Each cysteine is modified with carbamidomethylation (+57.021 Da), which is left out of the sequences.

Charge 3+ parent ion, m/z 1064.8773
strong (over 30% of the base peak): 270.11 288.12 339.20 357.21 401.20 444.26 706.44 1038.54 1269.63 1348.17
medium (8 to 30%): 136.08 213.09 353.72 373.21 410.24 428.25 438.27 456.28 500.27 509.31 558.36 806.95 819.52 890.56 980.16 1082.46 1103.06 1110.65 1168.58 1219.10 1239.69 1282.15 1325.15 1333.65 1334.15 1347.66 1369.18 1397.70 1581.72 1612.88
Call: VGVTVAQTTMEPHLLEACVRDVLNDTAPR (0.90)
Modifications: only the fixed ones
Theoretical neutral mass: 3191.6067 Da
Precursor mass error: +1.0 ppm
Bond coverage: 9 of 28
Source protein: Glutamine--tRNA ligase (QARS1, P47897)
Residues: 539-567
Measured neutral mass: 3191.610 Da
Peak annotations:
y4	444.26
y18 2+	1038.54
y19 2+	1103.06
y20 2+	1168.58
y21 2+	1219.10
y22 2+	1269.63
y23 2+	1333.65
y24 2+	1369.18
b4	357.21
b5	456.28
y12-H2O	1397.70
y23-NH3 2+	1325.15
b4-H2O	339.20
b5-H2O	438.27
b6-H2O	509.31
int. DTA-H2O	270.11
int. DTA	288.12
y23 2+ isotope	1334.15

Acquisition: Species: Homo sapiens. Sample conditions: clinical group: histologically normal; time: fetal; material: ovary; extract: basic reversed-phase peptide fractionation; method: basic reversed-phase fractionation, LTQ Orbitrap Velos; fraction: 14. Proteolytic enzyme: trypsin. Fragmentation technique: HCD.